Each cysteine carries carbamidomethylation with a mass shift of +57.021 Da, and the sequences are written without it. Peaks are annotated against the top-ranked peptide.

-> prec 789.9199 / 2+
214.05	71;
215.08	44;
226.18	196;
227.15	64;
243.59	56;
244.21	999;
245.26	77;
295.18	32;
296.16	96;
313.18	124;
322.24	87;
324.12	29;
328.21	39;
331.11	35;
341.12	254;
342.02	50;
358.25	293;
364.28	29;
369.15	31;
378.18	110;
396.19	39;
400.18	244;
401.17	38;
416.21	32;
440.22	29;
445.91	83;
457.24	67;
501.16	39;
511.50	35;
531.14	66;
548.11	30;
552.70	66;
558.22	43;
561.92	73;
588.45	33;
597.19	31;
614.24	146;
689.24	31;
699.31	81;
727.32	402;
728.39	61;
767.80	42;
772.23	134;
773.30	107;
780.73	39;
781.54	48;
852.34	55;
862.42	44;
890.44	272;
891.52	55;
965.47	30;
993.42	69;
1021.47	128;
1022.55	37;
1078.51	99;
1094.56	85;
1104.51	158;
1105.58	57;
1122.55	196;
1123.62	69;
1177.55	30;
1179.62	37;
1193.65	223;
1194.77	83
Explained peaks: y2 = 244.21, b7 = 727.32, y3 = 358.25, b8 = 890.44, y3-NH3 = 341.12, b4 = 400.18, a11 = 1193.65, b10 = 1122.55, y2-H2O = 226.18, b10-H2O = 1104.51, b6 = 614.24, b9 = 1021.47, y9 = 1078.51, a10 = 1094.56, b8++ = 445.91, a7 = 699.31, b2 = 214.05, b10 isotope = 1123.62, y4 = 457.24, b7 isotope = 728.39, b8 isotope = 891.52, y7 = 852.34, a8 = 862.42, y5 = 558.22, b5 = 501.16, b4 isotope = 401.17, b9 isotope = 1022.55, y10 = 1179.62, y6 = 689.24, b6-NH3 = 597.19, y8 = 965.47, y4-NH3 = 440.22
Best match: GRADTLIYMTVNPK - 99%
Error: +1.1 ppm | Share of listed intensity explained: 71% | Cleavages seen: 10 of 13 | Observed mass: 1577.825 Da

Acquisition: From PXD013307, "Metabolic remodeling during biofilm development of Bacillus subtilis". This sample is of Bacillus subtilis subsp. subtilis NCIB 3610 = ATCC 6051 = DSM 10 origin. Conditions of this sample: strain: NCIB 3610; material: pellicle biofilm cells; time: 28 h. Enzyme used for proteolysis: trypsin. These are HCD spectra. Low-resolution MS/MS; allow 0.5 m/z on fragment masses.